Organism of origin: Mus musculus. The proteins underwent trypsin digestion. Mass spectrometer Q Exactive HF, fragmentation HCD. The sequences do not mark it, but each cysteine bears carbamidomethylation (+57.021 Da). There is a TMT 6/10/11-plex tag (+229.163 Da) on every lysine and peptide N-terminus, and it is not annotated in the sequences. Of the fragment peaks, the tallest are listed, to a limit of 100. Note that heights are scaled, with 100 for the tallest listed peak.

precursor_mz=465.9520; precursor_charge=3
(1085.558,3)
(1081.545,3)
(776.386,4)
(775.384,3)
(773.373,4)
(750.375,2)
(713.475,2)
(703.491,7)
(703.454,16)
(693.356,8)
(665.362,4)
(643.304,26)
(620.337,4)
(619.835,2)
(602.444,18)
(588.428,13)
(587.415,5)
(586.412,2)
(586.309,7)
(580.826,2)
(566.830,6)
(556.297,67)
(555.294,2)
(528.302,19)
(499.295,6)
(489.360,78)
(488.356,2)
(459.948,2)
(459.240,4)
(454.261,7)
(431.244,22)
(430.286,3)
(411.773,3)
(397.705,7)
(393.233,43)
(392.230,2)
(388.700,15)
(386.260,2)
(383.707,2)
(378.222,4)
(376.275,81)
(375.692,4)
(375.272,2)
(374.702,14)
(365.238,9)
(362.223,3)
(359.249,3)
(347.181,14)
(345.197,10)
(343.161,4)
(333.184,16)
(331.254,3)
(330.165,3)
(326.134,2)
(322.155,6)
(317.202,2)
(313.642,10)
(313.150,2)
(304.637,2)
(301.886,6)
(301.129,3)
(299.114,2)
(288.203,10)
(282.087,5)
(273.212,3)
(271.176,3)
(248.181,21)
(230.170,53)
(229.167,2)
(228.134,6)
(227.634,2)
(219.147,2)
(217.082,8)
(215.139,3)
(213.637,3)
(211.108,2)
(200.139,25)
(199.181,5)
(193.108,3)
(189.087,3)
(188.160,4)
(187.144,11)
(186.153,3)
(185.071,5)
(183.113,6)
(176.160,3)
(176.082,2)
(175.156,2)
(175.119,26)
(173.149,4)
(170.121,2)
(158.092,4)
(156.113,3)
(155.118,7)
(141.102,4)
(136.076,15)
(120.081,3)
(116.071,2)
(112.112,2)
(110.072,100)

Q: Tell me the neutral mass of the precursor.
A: (m/z − 1.00728) × 3 = 1394.834 Da.

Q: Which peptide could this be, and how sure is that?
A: YYHTLIK
Probability correct: 0.99

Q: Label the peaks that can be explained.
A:
110.072 Imm-H
136.076 Imm-Y
187.144 int(TL-CO)
215.139 int(TL)
230.170 whole tag
301.129 int(YH)
347.181 b3++
359.249 y1-NH3
365.238 a1
376.275 y1
388.700 b4-H2O++
393.233 b1
397.705 b4++
411.773 y5-H2O++
459.948 prec-H2O+++
489.360 y2
528.302 a2
556.297 b2
602.444 y3
665.362 a3
693.356 b3
703.491 y4
776.386 b4-H2O